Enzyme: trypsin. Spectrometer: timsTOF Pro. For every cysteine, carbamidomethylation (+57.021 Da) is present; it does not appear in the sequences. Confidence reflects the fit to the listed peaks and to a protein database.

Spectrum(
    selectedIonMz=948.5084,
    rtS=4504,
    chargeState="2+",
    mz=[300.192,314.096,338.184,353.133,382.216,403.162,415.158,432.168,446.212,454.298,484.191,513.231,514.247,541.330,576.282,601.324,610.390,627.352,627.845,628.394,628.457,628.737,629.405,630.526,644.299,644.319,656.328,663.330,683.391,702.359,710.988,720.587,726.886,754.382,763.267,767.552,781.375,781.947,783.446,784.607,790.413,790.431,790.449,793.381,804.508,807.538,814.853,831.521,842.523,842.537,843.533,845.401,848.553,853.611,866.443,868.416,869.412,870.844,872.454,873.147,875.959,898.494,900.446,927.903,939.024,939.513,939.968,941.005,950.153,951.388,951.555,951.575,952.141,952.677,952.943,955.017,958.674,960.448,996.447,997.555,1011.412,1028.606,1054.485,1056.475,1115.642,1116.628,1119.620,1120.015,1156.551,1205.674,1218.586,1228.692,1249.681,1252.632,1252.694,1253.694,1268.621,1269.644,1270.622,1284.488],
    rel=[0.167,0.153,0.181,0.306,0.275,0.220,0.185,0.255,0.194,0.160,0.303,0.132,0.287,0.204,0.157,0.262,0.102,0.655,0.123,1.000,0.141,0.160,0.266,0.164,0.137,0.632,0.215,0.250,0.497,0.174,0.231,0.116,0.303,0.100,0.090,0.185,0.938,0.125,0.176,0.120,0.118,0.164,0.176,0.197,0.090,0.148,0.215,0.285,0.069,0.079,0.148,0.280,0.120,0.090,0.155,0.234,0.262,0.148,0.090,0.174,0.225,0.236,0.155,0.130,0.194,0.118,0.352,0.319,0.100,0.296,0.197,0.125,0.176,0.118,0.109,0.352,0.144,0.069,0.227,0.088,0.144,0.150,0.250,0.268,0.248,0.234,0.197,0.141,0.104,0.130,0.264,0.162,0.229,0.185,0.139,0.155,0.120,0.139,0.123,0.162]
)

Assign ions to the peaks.
- y6, 628.394
- y8, 842.537
- y9, 1028.606
- y10, 1115.642
- y11, 1252.694
- y12^2+, 683.391
- y14^2+, 790.449
- b4, 432.168
- b6, 644.319
- b7, 781.375
- b8, 868.416
- b9, 1054.485
- b11, 1268.621
- b14^2+, 790.413
- y3-17, 300.192
- y6-18, 610.390
- b5-18, 513.231
- b16-18^2+, 866.443
- parent-18^2+, 939.513
- y11 iso1, 1253.694

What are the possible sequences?
TSQDVLHSWTIPTLGLK
Certainty: confident, 99%